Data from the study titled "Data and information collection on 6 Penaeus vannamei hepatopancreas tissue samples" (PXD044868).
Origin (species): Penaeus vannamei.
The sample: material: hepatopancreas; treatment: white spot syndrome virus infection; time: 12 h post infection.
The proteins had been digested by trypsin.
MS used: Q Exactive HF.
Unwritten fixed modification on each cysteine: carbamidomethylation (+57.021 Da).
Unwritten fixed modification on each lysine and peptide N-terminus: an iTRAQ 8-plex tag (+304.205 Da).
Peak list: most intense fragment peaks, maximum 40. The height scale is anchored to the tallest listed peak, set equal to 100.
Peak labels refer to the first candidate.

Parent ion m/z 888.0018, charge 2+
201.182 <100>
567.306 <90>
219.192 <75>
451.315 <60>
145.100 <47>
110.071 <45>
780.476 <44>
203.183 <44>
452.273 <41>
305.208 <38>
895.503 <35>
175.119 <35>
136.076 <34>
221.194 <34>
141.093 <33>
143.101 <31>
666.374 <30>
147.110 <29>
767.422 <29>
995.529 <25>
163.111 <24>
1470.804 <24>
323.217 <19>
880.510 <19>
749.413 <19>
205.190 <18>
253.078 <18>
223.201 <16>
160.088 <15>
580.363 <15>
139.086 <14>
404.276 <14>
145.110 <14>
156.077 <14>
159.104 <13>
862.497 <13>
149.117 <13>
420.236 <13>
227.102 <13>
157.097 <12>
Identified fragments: y1+ at 451.32; b1+ at 452.27; b2+ at 567.31; y2+ at 580.36; b3+ at 666.37; b4-H2O+ at 749.41; b4+ at 767.42; y4+ at 780.48; b5-H2O+ at 862.50; b5+ at 880.51; y5+ at 895.50; b6+ at 995.53
Proposed sequence: FDVTIN(+0.98)SIEK (confidence 99%)
PTMs: deamidation on N6 | Formula: C66[13C]14H131N17[15N]2O25 | Theoretical neutral mass: 1773.9974 Da | Bond coverage: 8 of 9 | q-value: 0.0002 | Order not fixed by the main ion series: S7-I8